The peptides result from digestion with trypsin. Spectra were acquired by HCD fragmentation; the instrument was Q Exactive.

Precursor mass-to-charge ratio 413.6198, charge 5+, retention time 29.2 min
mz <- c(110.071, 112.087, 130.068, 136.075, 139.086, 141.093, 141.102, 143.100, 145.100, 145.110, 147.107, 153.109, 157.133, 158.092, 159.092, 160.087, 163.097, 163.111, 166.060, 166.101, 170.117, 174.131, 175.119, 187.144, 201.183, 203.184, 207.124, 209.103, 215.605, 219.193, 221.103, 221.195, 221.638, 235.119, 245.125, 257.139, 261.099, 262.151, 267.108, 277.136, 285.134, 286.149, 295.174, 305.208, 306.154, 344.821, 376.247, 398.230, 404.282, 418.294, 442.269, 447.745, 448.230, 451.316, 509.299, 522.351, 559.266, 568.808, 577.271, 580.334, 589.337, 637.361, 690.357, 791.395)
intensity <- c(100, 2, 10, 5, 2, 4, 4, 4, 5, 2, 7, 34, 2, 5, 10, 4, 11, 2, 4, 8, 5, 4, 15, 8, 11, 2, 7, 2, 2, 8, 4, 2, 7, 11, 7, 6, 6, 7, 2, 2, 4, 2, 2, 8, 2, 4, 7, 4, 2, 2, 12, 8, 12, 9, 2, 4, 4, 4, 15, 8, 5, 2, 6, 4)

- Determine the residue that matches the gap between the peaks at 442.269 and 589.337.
  For a gap of 147.068, the match is phenylalanine (F), with residue mass 147.068.

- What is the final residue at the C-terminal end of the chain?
  Arginine, R.

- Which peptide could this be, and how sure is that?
  [iTRAQ8plex]-HFPHAIEHTIEWSR (prob. 0.99)

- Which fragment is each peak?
  imm H (110.071), imm R-17 (112.087), y1-17 (158.092), imm W (159.092), y1 (175.119), internal PH-28 (207.124), internal HA (209.103), b1^2 (221.638), internal PH (235.119), y2-17 (245.125), y2 (262.151), internal EH (267.108), b2^2 (295.174), internal PHA (306.154), b1 (442.269), b5^2 (447.745), y3 (448.230), y4-18 (559.266), b7^2 (568.808), y4 (577.271), b2 (589.337), y5 (690.357), y6 (791.395)

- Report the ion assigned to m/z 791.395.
  m/z 791.395 = y6; the last 6 residues (TIEWSR), charge 1+.

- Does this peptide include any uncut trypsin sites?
  No, none.

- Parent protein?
  Ubiquitin-activating enzyme E1 C-terminal domain-containing protein (PCOR1329_LOCUS72608, A0ABN9X1U1, Prorocentrum cordatum), residues 221 to 234.